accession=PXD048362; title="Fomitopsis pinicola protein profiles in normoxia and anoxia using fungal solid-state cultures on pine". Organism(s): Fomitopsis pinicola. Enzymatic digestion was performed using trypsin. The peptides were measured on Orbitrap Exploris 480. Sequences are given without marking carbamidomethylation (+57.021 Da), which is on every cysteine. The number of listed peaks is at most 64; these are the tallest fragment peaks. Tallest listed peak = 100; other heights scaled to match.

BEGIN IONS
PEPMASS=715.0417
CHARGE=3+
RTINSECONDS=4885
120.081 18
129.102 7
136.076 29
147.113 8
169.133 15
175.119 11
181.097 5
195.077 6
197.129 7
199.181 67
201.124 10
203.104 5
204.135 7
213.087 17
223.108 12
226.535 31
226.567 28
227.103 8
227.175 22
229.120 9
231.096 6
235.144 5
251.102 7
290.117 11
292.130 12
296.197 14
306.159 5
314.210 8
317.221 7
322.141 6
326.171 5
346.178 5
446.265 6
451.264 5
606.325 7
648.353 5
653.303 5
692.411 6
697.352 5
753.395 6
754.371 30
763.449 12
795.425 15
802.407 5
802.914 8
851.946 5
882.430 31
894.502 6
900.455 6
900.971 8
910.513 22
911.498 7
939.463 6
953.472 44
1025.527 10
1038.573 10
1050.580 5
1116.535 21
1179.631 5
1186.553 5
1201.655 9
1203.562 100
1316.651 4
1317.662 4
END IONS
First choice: ETLPVVMGHEFSGTIVELGK
ID confidence: 90%
Other contenders: none found
Molecular formula: C96H155N23O30S | Calculated monoisotopic mass: 2142.1031 Da | Mass error: +0.1 ppm | Matched intensity: 14% | Precursor neutral mass: 2142.103 Da
Assignments: 120.081 immonium F, 129.102 y1-H2O, 147.113 y1, 203.104 a2, 204.135 y2, 213.087 b2-H2O, 231.096 b2, 317.221 y3, 326.171 b3-H2O, 446.265 y4, 802.407 y15^2+, 802.914 y15^2+ M+1, 851.946 y16^2+, 900.455 y17^2+, 1050.580 y10, 1179.631 y11
Further peaks fit a co-eluting peptide: IISYAQGFMLMR, charge 2, m/z 715.37; its peaks: 175.119 y1, 227.175 b2, 306.159 y2, 314.210 b3, 697.352 y5, 754.371 y6, 882.430 y7, 953.472 y8, 1116.535 y9, 1203.562 y10, 1316.651 y11